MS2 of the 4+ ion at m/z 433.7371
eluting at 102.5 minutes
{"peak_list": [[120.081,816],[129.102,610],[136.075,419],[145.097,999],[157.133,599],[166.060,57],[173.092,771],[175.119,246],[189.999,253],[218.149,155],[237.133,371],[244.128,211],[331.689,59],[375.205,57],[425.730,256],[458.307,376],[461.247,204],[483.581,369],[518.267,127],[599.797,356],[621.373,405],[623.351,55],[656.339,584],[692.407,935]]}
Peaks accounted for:
y1 +R: 175.119
y5(2+): 331.689
y6(2+) +S: 375.205
y7(2+) +T: 425.730
y8(2+) +A: 461.247
y9(2+) +N: 518.267
y10(2+) +Y: 599.797
y11(2+) +L: 656.339
y12(3+) +H: 483.581
a2: 157.133
internal AT-CO: 145.097
internal AT: 173.092
internal VH: 237.133
immonium F: 120.081
immonium Y: 136.075
What it could be:
- AIVHLYNATSPSFRR | confident
Mods: none
Matched intensity: 67%
Cleavages seen: 9 of 14
Protein: 2-isopropylmalate synthase (leuA, Q88P28)
Protein positions: 125-139
Taxon: Pseudomonas putida
Order not shown by the fragments: A1-V3, P11-R14

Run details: The sample was obtained from Pseudomonas putida KT2440. Conditions of this sample: strain: PaW85 (KT2440 isogenic); material: whole cells; genotype: rluA deletion; medium: M9 glucose + casamino acids; time: mid-log phase. Protease used: trypsin. The instrument used was LTQ Orbitrap XL.